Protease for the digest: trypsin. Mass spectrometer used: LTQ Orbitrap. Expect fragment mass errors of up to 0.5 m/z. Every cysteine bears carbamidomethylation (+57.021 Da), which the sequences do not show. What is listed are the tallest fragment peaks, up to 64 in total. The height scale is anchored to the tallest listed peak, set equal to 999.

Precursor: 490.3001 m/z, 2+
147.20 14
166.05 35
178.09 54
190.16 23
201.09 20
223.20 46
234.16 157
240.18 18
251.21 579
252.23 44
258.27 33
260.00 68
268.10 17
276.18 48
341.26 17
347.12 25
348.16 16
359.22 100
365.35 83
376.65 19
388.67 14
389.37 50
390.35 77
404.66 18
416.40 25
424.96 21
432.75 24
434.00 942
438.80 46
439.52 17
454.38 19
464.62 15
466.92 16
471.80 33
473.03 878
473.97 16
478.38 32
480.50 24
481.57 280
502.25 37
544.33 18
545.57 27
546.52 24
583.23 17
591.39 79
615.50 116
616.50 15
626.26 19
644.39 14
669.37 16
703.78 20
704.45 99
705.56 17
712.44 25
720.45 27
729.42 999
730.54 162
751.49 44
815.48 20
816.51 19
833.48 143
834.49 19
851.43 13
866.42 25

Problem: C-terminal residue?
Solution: K = lysine.

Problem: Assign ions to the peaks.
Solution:
276.18  y2
389.37  y3
615.50  y5
729.42  y6
434.00  y7^2
251.21  b2
478.38  b4
591.39  b5
704.45  b6
833.48  b7
712.44  y6-NH3
234.16  b2-NH3
347.12  b3-H2O
223.20  a2
365.35  b3 or y6^2
481.57  parent-H2O^2
616.50  y5+i
705.56  b6+i
730.54  y6+i
834.49  b7+i

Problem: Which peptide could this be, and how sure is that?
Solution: LHNLLLEK [99%]

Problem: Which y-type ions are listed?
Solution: y2, y3, y5, y6 and y7.

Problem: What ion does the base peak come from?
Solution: That peak, m/z 729.42, is y6: the last 6 residues (NLLLEK), charge 1+.